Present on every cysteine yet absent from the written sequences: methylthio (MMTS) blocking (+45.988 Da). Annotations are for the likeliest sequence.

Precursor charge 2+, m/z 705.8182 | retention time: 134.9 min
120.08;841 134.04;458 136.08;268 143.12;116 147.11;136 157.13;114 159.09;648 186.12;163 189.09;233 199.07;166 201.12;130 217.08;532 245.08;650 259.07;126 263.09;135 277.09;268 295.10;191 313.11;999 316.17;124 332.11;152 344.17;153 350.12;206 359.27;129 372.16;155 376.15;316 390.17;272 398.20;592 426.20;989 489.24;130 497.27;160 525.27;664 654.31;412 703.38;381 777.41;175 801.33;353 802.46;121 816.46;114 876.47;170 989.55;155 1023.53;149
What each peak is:
  134.04 y1 +D
  263.09 y2 +E
  350.12 y3 +S
  199.07 b2 +(-17.03)-QS
  313.11 b3 +N
  426.20 b4 +L
  525.27 b5 +V
  654.31 b6 +E
  245.08 y2-H2O
  332.11 y3-H2O
  295.10 b3-H2O
  398.20 a4
  497.27 a5
  189.09 int(SE-CO)
  217.08 int(SE)
  259.07 int(EM(+15.99)-H2O)
  277.09 int(EM(+15.99))
  372.16 int(EM(+15.99)I-H2O)
  390.17 int(EM(+15.99)I)
  489.24 int(LVEM(+15.99))
  120.08 imm F
Sequence: (-17.03)-QSNLVEM(+15.99)IFSED (prob. 90%)
Monoisotopic mass: 1409.6021 Da
Mass error: +14.0 ppm
Intensity explained: 68%
Backbone bonds with an ion: 8 of 11
From protein: Thioredoxin domain-containing protein 17 (Txndc17, B0K010)
Location: 112-123
Measured neutral mass: 1409.622 Da
Residues the ladder does not order: Q1-S2, M7-F9

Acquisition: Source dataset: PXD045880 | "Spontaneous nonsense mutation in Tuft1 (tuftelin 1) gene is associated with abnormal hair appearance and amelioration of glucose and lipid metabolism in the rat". The analysed material came from Rattus norvegicus. The sample: strain: BXH6 recombinant inbred; material: liver; genotype: wild type. The digest was prepared with trypsin. The mass spectrometer used was Orbitrap Exploris 480, with HCD as the fragmentation method.